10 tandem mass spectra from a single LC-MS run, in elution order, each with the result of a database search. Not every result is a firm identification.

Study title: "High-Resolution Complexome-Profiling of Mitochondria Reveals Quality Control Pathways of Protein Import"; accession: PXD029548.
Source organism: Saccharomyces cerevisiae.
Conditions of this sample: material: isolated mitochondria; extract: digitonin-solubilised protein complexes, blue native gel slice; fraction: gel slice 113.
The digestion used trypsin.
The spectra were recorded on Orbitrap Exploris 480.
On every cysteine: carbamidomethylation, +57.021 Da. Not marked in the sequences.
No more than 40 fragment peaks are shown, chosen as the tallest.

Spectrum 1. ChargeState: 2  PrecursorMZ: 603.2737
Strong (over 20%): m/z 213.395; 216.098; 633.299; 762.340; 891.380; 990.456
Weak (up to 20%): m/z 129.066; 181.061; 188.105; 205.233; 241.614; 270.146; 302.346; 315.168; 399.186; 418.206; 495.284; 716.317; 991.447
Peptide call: TNVEESQGAS[Formyl]R (leaning, 80%) or TNVEES[Formyl]QGASR (doubtful, 5%)
Measured neutral mass: 1204.533 Da
Assigned peaks, assuming the first: 418.206 y4; 633.299 y6; 762.340 y7; 891.380 y8; 990.456 y9; 216.098 b2; 315.168 b3; 188.105 a2; 129.066 internal GA

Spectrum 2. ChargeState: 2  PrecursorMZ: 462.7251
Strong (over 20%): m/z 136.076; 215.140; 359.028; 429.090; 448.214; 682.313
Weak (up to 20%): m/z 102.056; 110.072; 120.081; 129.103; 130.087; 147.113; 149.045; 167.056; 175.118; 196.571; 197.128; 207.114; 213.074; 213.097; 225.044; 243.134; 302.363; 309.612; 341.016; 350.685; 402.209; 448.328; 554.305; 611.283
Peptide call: ELAYS[Formyl]ASR (tentative, 45%) or ELAYSAS[Formyl]R (tentative, 45%)
Measured neutral mass: 923.436 Da
Assigned peaks, assuming the first: 175.118 y1; 448.214 y4; 611.283 y5; 682.313 y6; 243.134 b2; 102.056 a1; 215.140 a2; 136.076 Imm-Y

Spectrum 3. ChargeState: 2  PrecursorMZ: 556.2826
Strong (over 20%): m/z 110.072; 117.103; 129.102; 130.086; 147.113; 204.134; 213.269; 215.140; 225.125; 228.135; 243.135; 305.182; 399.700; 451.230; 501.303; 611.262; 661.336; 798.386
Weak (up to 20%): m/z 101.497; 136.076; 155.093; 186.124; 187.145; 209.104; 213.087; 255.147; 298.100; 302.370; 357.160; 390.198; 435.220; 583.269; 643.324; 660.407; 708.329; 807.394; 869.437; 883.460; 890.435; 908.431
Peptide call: [Formyl]-TLAHCPVTGK (leaning, 80%) or T[Formyl]LAHCPVTGK (doubtful, 5%)
Measured neutral mass: 1110.551 Da
Assigned peaks, assuming the first: 147.113 y1; 204.134 y2; 305.182 y3; 501.303 y5; 661.336 y6; 798.386 y7; 399.700 y7++; 869.437 y8; 435.220 y8++; 243.135 b2; 451.230 b4; 611.262 b5; 908.431 b8; 129.102 y1-H2O; 130.086 y1-NH3; 186.124 y2-H2O; 643.324 y6-H2O; 225.125 b2-H2O; 215.140 a2; 583.269 a5; 209.104 internal AH; 298.100 internal HC; 357.160 internal CPV; 110.072 Imm-H

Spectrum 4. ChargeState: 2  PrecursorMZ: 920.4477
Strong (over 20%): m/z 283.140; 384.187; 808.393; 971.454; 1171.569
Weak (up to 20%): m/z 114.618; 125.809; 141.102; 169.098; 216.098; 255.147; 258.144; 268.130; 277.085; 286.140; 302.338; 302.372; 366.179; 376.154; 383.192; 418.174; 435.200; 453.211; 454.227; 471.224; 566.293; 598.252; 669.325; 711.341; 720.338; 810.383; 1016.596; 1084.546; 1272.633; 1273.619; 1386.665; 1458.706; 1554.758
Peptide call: [Formyl]-GSLPANTSIYPSSYQAR (leaning, 80%) or GS[Formyl]LPANTSIYPSSYQAR (doubtful, 5%)
Measured neutral mass: 1838.881 Da
Assigned peaks, assuming the first: 711.341 y6; 808.393 y7; 971.454 y8; 1084.546 y9; 1171.569 y10; 1272.633 y11; 1386.665 y12; 1554.758 y14; 286.140 b3; 383.192 b4; 454.227 b5; 669.325 b7; 720.338 y13-H2O++; 268.130 b3-H2O; 258.144 a3; 141.102 internal PA-CO; 169.098 internal PA; 216.098 internal NT; 283.140 internal PAN; 384.187 internal PANT

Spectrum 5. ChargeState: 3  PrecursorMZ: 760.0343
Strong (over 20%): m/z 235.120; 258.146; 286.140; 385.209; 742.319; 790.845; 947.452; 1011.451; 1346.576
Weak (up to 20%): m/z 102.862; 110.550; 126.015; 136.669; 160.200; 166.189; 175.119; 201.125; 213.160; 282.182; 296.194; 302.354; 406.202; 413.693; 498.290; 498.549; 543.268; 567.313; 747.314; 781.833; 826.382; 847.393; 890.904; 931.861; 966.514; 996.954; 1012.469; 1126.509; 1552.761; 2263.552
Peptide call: [Formyl]-SGLVLSLPHGYDGQGPEHSSGR (leaning, 80%) or S[Formyl]GLVLSLPHGYDGQGPEHSSGR (doubtful, 5%)
Measured neutral mass: 2277.081 Da
Assigned peaks, assuming the first: 175.119 y1; 406.202 y4; 543.268 y5; 826.382 y8; 413.693 y8++; 1011.451 y10; 1346.576 y13; 742.319 y14++; 790.845 y15++; 847.393 y16++; 890.904 y17++; 947.452 y18++; 286.140 b3; 385.209 b4; 498.290 b5; 781.833 y15-H2O++; 567.313 b6-H2O; 258.146 a3; 201.125 internal LS; 213.160 internal LV; 235.120 internal PH

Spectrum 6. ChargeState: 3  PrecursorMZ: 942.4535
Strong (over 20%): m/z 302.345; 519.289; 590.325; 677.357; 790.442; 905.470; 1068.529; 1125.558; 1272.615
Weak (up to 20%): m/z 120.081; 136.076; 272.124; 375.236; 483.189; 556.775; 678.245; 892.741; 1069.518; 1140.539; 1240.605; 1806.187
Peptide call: VGDLTM[Oxidation]AHEGIVGGAEFGYDISAGSISR (fairly confident, 85%)
Monoisotopic mass: 2824.3338 Da; Explained intensity: 78%; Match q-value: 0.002; Measured neutral mass: 2824.339 Da
Assigned peaks: 375.236 y3; 519.289 y5; 590.325 y6; 677.357 y7; 790.442 y8; 905.470 y9; 1068.529 y10; 1125.558 y11; 1272.615 y12; 272.124 b3; 1140.539 b11; 483.189 internal FGYD; 120.081 Imm-F; 136.076 Imm-Y

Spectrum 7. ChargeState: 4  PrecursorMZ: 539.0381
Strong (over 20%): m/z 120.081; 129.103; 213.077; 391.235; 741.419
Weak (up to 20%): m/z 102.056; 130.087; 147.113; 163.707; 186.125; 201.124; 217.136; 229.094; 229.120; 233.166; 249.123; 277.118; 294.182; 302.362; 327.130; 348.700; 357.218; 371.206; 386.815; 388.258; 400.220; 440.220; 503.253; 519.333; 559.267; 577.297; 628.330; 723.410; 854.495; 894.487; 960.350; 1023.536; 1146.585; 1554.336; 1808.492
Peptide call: [Formyl]-KDKIDLLFEENNFKPFK (leaning, 80%)
Measured neutral mass: 2152.123 Da
Assigned peaks: 147.113 y1; 294.182 y2; 391.235 y3; 519.333 y4; 894.487 y7; 1023.536 y8; 400.220 b3; 628.330 b5; 741.419 b6; 371.206 b6++; 854.495 b7; 130.087 y1-NH3; 503.253 y8-H2O++; 723.410 b6-H2O; 129.103 a1; 201.124 internal ID-CO; 229.094 internal NN; 229.120 internal ID; 249.123 internal FE-CO; 277.118 internal FE; 102.056 Imm-E; 120.081 Imm-F

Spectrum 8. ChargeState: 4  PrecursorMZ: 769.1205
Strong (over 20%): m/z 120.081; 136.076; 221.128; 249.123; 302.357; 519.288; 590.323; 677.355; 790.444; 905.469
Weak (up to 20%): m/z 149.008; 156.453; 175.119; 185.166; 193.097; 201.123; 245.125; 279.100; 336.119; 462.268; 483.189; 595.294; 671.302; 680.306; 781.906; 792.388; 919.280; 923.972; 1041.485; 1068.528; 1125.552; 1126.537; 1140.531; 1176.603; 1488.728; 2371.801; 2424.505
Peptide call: TFVGDLTM[Oxidation]AHEGIVGGAEFGYDISAGSISR (fairly confident, 90%)
Monoisotopic mass: 3072.4499 Da; Explained intensity: 78%; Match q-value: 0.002; Measured neutral mass: 3072.453 Da
Assigned peaks: 175.119 y1; 462.268 y4; 519.288 y5; 590.323 y6; 677.355 y7; 790.444 y8; 905.469 y9; 1068.528 y10; 1125.552 y11; 249.123 b2; 245.125 y2-NH3; 792.388 b16-H2O++; 221.128 a2; 201.123 internal IS; 279.100 internal YD; 336.119 internal GYD; 483.189 internal FGYD; 120.081 Imm-F; 136.076 Imm-Y

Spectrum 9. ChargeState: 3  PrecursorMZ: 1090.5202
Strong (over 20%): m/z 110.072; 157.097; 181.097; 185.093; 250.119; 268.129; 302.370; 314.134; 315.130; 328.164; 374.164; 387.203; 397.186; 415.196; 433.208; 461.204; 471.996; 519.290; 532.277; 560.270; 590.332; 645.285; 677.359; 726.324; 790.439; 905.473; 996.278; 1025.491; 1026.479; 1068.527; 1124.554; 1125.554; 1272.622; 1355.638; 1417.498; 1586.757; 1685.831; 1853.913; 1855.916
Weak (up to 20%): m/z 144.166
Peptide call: SPTFVGDLT[Formyl]MAHEGIVGGAEFGYDISAGSISR (doubtful, 25%) or [Formyl]-SPTFVGDLTMAHEGIVGGAEFGYDISAGSISR (doubtful, 5%)
Measured neutral mass: 3268.539 Da
Assigned peaks, assuming the first: 519.290 y5; 590.332 y6; 677.359 y7; 790.439 y8; 905.473 y9; 1068.527 y10; 1125.554 y11; 1272.622 y12; 1586.757 y16; 1685.831 y17; 1855.916 y19; 185.093 b2; 433.208 b4; 532.277 b5; 268.129 b3-H2O; 415.196 b4-H2O; 157.097 a2; 315.130 internal GGAE; 110.072 Imm-H

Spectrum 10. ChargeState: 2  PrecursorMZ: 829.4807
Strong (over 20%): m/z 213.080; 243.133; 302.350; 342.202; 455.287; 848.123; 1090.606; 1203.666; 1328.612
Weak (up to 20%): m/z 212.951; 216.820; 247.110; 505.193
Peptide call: [Formyl]-TLVILGSGWGSVSLLK (tentative, 40%)
Measured neutral mass: 1656.947 Da
Assigned peaks: 1203.666 y12; 243.133 b2; 342.202 b3; 455.287 b4